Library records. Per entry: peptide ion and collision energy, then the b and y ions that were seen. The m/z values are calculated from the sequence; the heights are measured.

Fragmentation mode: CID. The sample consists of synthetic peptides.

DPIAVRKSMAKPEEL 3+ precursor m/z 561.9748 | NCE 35
213.0870	3	b2
261.1445	1	y2
308.1711	4	y5^2+
326.1711	7	b3
390.7400	4	b7^2+
397.2082	6	b4
409.2098	1	y7^2+
434.2560	3	b8^2+
452.7259	1	y8^2+
487.2399	10	y4
496.2766	10	b5
499.7762	3	b9^2+
516.7733	2	y9^2+
535.2948	5	b10^2+
594.8239	3	y10^2+
599.3423	4	b11^2+
615.3348	4	y5
644.3581	25	y11^2+
647.8687	2	b12^2+
652.3777	2	b6
679.8766	100	y12^2+
686.3719	13	y6
712.3900	10	b13^2+
736.4187	43	y13^2+
776.9113	18	b14^2+
780.4727	3	b7
784.9451	1	y14^2+
817.4124	4	y7
867.5047	1	b8
904.4445	5	y8
998.5452	1	b9
1032.5394	1	y9
1069.5823	1	b10
1188.6405	1	y10
1197.6772	1	b11
1423.7726	1	b13

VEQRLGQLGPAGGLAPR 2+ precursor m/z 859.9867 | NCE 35
272.1717	1	y2
343.2088	1	y3
357.1768	1	b3
398.2272	1	y9^2+
456.2929	1	y4
491.2774	1	b9^2+
513.2780	3	b4
513.3143	3	y5
518.7985	1	y11^2+
547.3093	1	y12^2+
570.3358	2	y6
575.3224	1	b11^2+
603.8331	1	b12^2+
603.8513	1	y13^2+
626.3621	1	b5
632.3439	1	b13^2+
641.3729	1	y7
681.9019	2	y14^2+
683.3835	1	b6
688.8859	1	b14^2+
724.4044	1	b15^2+
738.4257	18	y8
745.9312	100	y15^2+
795.4471	13	y9
810.4525	1	y16^2+
811.4421	3	b7
908.5312	7	y10
924.5261	3	b8
981.5476	3	b9
1036.5898	2	y11
1078.6003	1	b10
1093.6113	9	y12
1149.6375	1	b11
1206.6589	7	b12
1206.6953	7	y13
1263.6804	1	b13
1362.7964	1	y14
1376.7645	3	b14
1447.8016	6	b15
1544.8544	1	b16

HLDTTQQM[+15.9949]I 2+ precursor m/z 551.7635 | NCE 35
234.1161	1	b4^2+
251.1503	1	b2
279.1373	11	y2
284.6399	1	b5^2+
348.6692	1	b6^2+
366.1772	2	b3
407.1959	13	y3
412.6985	6	b7^2+
467.2249	4	b4
486.2162	100	b8^2+
535.2545	5	y4
568.2725	5	b5
636.3021	4	y5
696.3311	22	b6
737.3498	1	y6
824.3897	21	b7
852.3768	1	y7
965.4608	1	y8
971.4251	7	b8

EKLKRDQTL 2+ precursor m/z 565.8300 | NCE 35
233.1496	2	y2
258.1448	6	b2
361.2082	16	y3
371.2289	18	b3
385.7296	4	b6^2+
449.7589	25	b7^2+
500.2827	83	b8^2+
501.3087	100	y8^2+
632.3362	37	y5
655.4250	2	b5
760.4312	45	y6
770.4519	32	b6
873.5153	69	y7
898.5105	7	b7

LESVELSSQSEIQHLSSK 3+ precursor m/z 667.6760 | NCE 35
234.1448	2	y2
243.1339	88	b2
286.1635	3	y5^2+
321.1768	7	y3
330.1660	16	b3
350.1928	1	y6^2+
406.7349	8	y7^2+
429.2344	16	b4
434.2609	9	y4
471.2562	5	y8^2+
514.7722	13	y9^2+
558.2770	14	b5
571.3198	30	y5
578.8015	21	y10^2+
622.3175	100	y11^2+
671.3610	2	b6
699.3784	13	y6
758.3931	15	b7
784.3835	5	b14^2+
812.4625	16	y7
845.4251	8	b8
884.4416	41	b16^2+
927.9576	13	b17^2+
941.5051	7	y8
973.4836	3	b9
1028.5371	9	y9
1060.5157	3	b10
1156.5957	2	y10
1189.5583	6	b11
1243.6277	1	y11
1302.6423	1	b12
1430.7009	1	b13

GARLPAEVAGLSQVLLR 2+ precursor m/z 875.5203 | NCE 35
285.1670	17	b3
288.2030	2	y2
398.2510	13	b4
401.2871	4	y3
433.2481	2	b9^2+
443.2794	1	y8^2+
461.7589	7	b10^2+
495.3038	2	b5
500.3555	5	y4
518.3009	6	b11^2+
528.3322	1	y10^2+
561.8170	3	b12^2+
566.3409	8	b6
625.8462	3	b13^2+
628.3721	6	y12^2+
628.4141	6	y5
675.3804	10	b14^2+
676.8984	7	y13^2+
695.3835	52	b7
715.4461	19	y6
731.9225	5	b15^2+
733.4405	4	y14^2+
788.4645	2	b16^2+
794.4519	12	b8
811.4910	21	y15^2+
828.5302	7	y7
847.0096	15	y16^2+
865.4890	16	b9
885.5516	25	y8
922.5105	9	b10
956.5887	41	y9
1035.5946	16	b11
1055.6571	79	y10
1122.6266	9	b12
1184.6997	16	y11
1250.6852	13	b13
1255.7368	10	y12
1349.7535	12	b14
1352.7897	100	y13
1462.8376	16	b15
1465.8737	34	y14
1575.9218	25	b16
1621.9749	1	y15

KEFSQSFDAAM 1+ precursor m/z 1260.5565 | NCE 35
405.2133	2	b3
407.1595	1	y4
492.2453	3	b4
554.2279	1	y5
620.3038	9	b5
641.2599	1	y6
707.3359	8	b6
769.3185	2	y7
854.4043	21	b7
856.3505	3	y8
969.4312	72	b8
1003.4189	3	y9
1040.4684	47	b9
1111.5055	100	b10
1132.4615	2	y10

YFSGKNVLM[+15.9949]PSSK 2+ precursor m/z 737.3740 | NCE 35
234.1448	6	y2
311.1390	11	b2
321.1768	5	y3
349.1689	2	b6^2+
389.2124	4	y7^2+
398.1711	10	b3
418.2296	100	y4
446.2339	2	y8^2+
455.1925	3	b4
455.2451	3	b8^2+
510.2813	8	y9^2+
528.7628	8	b9^2+
538.7921	8	y10^2+
565.2650	40	y5
577.2892	5	b10^2+
582.3081	61	y11^2+
583.2875	26	b5
655.8423	20	y12^2+
664.3212	15	b12^2+
678.3491	49	y6
697.3304	27	b6
777.4175	24	y7
796.3988	25	b7
891.4604	62	y8
909.4828	32	b8
1019.5554	10	y9
1056.5183	73	b9
1076.5769	17	y10
1153.5710	1	b10
1163.6089	29	y11
1240.6030	5	b11
1310.6772	1	y12
1327.6351	8	b12